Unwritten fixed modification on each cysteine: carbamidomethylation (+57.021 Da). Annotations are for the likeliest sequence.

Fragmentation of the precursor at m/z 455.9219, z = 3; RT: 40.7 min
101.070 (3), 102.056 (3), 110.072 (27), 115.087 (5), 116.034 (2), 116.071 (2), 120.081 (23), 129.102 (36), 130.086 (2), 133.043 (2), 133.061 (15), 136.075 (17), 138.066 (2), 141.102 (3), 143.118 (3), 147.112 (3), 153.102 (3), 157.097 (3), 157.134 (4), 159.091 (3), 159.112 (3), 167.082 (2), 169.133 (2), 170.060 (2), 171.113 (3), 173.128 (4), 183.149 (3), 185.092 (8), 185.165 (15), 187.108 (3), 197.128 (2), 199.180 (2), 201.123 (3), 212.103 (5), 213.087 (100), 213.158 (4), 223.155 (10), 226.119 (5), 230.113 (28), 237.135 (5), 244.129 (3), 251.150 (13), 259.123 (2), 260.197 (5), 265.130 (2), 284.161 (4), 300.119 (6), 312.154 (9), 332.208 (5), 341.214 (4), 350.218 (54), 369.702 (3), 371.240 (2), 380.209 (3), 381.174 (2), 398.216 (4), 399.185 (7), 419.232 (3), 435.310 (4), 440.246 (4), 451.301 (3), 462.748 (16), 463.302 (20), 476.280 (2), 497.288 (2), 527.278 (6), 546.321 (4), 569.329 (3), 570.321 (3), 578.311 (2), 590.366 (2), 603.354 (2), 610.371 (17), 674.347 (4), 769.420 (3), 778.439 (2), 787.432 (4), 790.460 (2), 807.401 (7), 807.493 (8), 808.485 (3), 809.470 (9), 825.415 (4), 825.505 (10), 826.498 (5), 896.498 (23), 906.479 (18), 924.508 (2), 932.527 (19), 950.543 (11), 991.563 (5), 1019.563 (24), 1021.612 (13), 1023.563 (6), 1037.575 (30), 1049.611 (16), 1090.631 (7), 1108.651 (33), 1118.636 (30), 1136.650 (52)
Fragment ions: y1 (133.061); y2 (230.113); b2 (213.158); b3 (350.218); b4 (463.302); b5 (610.371); b8 (950.543); b9 (1049.611); b10 (1136.650); y1-NH3 (116.034); y2-H2O (212.103); y2-NH3 (213.087); y3-NH3 (300.119); y4-NH3 (399.185); b3-H2O (332.208); b8-H2O (932.527); b10-H2O (1118.636); a2 (185.165); a4 (435.310); a9 (1021.612); a10 (1108.651); internal-SP-CO (157.097); internal-VS-CO (159.112); internal-SP-H2O (167.082); internal-SP (185.092); internal-VS (187.108); internal-HI-CO (223.155); internal-VH (237.135); internal-HI (251.150); internal-VSP (284.161); internal-PDV (312.154); internal-HIF (398.216); internal-VHIF (497.288); immonium H (110.072); immonium F (120.081)
Rank 1: LVHIFKPDVSPN
Conf.: 99%
Molecular formula: C64H100N16O17; Calculated mass: 1364.7452 Da; Precursor error: -1.0 ppm; Bonds covered: 8 of 11; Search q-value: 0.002; Protein's organism: Mus musculus; Measured neutral mass: 1364.744 Da; Order not shown by the fragments: L1-V2, K6-D8

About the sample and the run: Source species: Mus musculus. Tissue homogenised in 6M guanidine HCl, proteins precipitated with 80% acetonitrile, HLB micro-elution SPE, reduction and alkylation; nano and normal flow LC-MS/MS on Ultimate 3000 with Q Exactive Plus, data-dependent acquisition, intact peptide search. Sample conditions: extract: 80% acetonitrile supernatant, HLB solid phase extraction, reduced and alkylated peptides. Measurement was carried out with no protease digestion.